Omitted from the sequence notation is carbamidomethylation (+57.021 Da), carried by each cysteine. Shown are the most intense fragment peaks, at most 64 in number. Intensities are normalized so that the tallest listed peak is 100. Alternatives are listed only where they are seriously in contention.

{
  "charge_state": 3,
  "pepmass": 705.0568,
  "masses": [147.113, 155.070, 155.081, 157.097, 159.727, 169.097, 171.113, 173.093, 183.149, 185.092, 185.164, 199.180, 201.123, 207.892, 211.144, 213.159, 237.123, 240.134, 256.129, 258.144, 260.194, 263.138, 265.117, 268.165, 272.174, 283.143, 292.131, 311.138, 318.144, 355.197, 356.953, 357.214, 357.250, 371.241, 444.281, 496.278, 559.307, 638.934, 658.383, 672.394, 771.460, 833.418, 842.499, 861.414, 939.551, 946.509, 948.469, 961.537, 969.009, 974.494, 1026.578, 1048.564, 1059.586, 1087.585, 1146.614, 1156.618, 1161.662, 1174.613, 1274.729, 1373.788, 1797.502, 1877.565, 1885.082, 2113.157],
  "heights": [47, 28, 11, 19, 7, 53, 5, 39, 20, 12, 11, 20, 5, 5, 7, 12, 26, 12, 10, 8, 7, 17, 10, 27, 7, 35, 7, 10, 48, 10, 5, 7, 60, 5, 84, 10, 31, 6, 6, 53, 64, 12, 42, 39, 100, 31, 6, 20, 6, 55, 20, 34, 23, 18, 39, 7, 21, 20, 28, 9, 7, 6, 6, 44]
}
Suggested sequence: none found
Observed mass: 2112.149 Da

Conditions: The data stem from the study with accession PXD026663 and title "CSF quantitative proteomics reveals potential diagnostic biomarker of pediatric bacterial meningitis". Sample: Homo sapiens. Recorded for this sample: material: cerebrospinal fluid. Protease for the digest: trypsin. MS used: Q Exactive. Charge deconvolution was applied to those fragments whose charge was readable.